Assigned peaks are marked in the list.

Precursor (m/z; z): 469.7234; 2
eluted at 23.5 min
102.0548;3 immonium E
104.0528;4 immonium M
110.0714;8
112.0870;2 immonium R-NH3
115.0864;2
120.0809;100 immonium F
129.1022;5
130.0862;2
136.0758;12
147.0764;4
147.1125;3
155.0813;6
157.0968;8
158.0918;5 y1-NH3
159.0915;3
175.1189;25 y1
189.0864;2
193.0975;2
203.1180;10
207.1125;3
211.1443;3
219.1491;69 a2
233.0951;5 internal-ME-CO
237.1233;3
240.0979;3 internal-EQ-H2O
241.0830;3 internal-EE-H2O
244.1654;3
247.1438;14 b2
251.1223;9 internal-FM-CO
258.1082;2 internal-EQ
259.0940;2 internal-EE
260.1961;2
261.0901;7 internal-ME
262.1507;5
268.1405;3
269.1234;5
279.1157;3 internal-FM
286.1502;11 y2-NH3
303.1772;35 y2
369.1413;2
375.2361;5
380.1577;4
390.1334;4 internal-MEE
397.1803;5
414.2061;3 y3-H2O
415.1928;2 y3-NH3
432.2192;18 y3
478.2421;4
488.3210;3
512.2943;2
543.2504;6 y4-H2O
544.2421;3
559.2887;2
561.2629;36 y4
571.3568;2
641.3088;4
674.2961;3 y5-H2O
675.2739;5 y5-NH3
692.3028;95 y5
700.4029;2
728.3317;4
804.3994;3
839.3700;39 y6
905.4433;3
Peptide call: VFMEEQR (confidence 99%)
Modifications: none
Chemical formula: C40H63N11O13S
Mass error: -0.5 ppm
Explained intensity: 78%
Cleavages seen: 6 of 6

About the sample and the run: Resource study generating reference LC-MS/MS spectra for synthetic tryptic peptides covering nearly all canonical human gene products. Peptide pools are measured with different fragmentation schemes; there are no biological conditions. Sample details: run type: standard. Precursor fragmentation: HCD. The peptides are synthetic standards.